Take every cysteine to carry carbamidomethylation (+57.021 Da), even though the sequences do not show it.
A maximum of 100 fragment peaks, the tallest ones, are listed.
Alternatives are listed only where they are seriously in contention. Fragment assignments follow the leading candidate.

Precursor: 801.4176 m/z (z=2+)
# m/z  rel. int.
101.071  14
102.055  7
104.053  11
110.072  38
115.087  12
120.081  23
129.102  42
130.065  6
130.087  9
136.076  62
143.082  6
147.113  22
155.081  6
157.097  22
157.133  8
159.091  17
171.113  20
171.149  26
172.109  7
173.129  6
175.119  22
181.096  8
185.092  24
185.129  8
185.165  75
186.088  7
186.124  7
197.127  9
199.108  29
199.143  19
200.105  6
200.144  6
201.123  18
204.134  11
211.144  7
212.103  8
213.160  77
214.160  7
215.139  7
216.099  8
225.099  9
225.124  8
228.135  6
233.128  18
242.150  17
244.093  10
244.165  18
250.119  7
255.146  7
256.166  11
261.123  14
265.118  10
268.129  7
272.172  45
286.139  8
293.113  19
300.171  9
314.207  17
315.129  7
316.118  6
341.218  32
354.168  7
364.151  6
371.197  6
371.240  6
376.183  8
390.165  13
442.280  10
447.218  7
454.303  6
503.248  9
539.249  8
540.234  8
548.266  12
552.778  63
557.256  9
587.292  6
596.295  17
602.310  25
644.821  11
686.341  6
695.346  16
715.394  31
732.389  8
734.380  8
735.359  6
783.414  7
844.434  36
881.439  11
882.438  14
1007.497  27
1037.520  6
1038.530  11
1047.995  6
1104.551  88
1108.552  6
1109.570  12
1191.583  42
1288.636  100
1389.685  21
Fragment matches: 175.119 y1, 272.172 y2, 371.240 y3, 442.280 y4, 602.310 y5, 715.394 y6, 844.434 y7, 1007.497 y8, 1104.551 y9, 552.778 y9^2+, 1191.583 y10, 596.295 y10^2+, 1288.636 y11, 644.821 y11^2+, 1389.685 y12, 695.346 y12^2+, 213.160 b2, 314.207 b3, 255.146 y2-NH3, 587.292 y10-H2O^2+, 686.341 y12-H2O^2+, 185.165 a2, 157.097 int. PS-CO, 171.113 int. AV, 173.129 int. VT-CO, 181.096 int. TP-H2O, 185.092 int. PS, 197.127 int. VP, 199.108 int. TP, 201.123 int. VT, 233.128 int. PY-CO, 261.123 int. PY, 265.118 int. YE-CO, 268.129 int. TPS-H2O, 286.139 int. TPS, 293.113 int. YE, 390.165 int. PYE, 503.248 int. PYEL, 102.055 immonium E, 136.076 immonium Y
First choice: LVTPSPYELCAVPR
Confidence: 0.99
Modifications: only the fixed ones | Formula: C72H116N18O21S | Calculated mass: 1600.8283 Da | Precursor mass error: -4.8 ppm | Share of listed intensity explained: 61% | Bond coverage: 12 of 13 | Protein match: Cytochrome P450 2D7 (CYP2D7, A0A087X1C5) | Order not fixed by the main ion series: L1-V2

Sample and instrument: The analysed material came from Homo sapiens. Recorded for this sample: material: liver tissue; method: LC-MS/MS, Q Exactive HF. Note that fragmentation was by HCD.